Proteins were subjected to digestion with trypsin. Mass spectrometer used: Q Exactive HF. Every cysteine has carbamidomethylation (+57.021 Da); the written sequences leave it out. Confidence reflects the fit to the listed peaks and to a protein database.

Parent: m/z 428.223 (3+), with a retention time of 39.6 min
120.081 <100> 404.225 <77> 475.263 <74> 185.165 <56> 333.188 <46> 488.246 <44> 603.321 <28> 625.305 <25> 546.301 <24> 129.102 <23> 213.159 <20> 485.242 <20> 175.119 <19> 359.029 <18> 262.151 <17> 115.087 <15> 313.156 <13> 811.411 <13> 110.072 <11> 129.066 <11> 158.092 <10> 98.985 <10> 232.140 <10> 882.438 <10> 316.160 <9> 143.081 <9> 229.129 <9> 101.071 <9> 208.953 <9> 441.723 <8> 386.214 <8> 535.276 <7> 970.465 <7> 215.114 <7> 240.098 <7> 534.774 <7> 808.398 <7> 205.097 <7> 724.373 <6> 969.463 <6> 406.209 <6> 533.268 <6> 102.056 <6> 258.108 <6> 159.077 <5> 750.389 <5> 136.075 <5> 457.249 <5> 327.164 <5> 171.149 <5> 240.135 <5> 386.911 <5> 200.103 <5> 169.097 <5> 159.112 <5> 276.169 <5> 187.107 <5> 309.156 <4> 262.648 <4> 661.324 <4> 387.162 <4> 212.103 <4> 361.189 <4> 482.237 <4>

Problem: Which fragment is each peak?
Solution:
120.081  imm. F
404.225  y4
475.263  y5
333.188  y3
603.321  y7
546.301  y6
175.119  y1
115.087  internal AA-28
129.066  internal GA
158.092  y1-17
232.140  y2
316.160  y3-17
143.081  internal AA
229.129  y5-18^2
101.071  imm. Q
386.214  y4-18
215.114  y2-17
240.098  internal EQ-18
808.398  b7
205.097  internal FG
533.268  b4
102.056  imm. E
258.108  internal EQ
159.077  internal TG
750.389  y8
457.249  y5-18
200.103  internal GAA
276.169  b2

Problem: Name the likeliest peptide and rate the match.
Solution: FKEQFGAAATGR [secure]
Probable co-eluting peptide: IVVSASVHPESR (3+, m/z 427.57): b2 213.159, y2 262.151, y4 488.246, y5 625.305, y6 724.373, y7 811.411, y8 882.438